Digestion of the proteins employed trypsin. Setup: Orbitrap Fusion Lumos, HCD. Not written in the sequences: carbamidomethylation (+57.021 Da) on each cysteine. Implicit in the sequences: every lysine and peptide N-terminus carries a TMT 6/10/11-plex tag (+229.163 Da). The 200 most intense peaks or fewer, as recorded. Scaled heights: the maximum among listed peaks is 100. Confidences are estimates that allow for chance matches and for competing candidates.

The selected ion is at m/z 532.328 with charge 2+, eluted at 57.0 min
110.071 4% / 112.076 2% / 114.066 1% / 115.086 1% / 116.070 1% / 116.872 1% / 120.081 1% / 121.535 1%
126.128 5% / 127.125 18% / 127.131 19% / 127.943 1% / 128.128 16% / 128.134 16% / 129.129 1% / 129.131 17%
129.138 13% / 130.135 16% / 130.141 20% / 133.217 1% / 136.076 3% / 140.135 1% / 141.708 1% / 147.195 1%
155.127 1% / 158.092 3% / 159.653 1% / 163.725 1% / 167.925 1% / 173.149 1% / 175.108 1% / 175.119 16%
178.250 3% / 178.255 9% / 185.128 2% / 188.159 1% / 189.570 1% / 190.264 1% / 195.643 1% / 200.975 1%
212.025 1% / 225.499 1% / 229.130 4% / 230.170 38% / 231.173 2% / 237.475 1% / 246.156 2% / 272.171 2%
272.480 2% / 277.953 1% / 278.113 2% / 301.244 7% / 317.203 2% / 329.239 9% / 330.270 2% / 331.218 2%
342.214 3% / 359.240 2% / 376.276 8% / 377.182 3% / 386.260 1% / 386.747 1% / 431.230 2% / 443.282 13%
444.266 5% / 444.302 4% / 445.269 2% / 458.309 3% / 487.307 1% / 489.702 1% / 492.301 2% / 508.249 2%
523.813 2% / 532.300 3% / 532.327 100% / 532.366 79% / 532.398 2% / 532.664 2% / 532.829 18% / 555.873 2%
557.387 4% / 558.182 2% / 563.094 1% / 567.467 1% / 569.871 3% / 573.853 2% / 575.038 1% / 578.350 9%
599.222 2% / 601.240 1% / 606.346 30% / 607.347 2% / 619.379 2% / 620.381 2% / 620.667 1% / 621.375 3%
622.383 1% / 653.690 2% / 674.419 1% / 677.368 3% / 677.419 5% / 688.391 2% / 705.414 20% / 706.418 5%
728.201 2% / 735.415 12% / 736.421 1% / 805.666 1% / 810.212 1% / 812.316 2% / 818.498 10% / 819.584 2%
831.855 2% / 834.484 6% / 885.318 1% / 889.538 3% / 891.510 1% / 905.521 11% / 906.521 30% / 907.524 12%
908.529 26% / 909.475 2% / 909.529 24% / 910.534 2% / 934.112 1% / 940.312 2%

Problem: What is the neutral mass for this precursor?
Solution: Taking the proton mass 1.00728 off the m/z and then multiplying by 2 gives 1062.641 Da.

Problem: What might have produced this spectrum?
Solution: VNYVLAR (99%)

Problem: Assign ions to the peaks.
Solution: 175.119 is y1; 246.156 is y2; 359.240 is y3; 458.309 is y4; 621.375 is y5; 735.415 is y6; 329.239 is b1; 443.282 is b2; 606.346 is b3; 705.414 is b4; 818.498 is b5; 889.538 is b6; 158.092 is y1-NH3; 229.130 is y2-NH3; 342.214 is y3-NH3; 688.391 is b4-NH3; 301.244 is a1; 578.350 is a3; 677.419 is a4; 523.813 is precursor-NH3++; 532.327 is precursor++; 377.182 is internal NYV; 136.076 is Imm-Y; 230.170 is whole tag; 126.128 is tag reporter; 127.125 is tag reporter; 127.131 is tag reporter; 128.128 is tag reporter; 128.134 is tag reporter; 129.129 is tag reporter; 129.131 is tag reporter; 129.138 is tag reporter; 130.135 is tag reporter; 130.141 is tag reporter; 231.173 is whole tag isotope; 607.347 is b3 isotope; 622.383 is y5 isotope; 706.418 is b4 isotope; 736.421 is y6 isotope

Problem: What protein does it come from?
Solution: RNA helicase aquarius (AQR, O60306, Homo sapiens), residues 898 to 904 (other genes whose proteins hold it: 1).

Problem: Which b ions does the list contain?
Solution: b1, b2, b3, b4, b5 and b6.

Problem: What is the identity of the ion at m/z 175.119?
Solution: Peak at m/z 175.119, assigned y1: the last residue (R), charge 1+.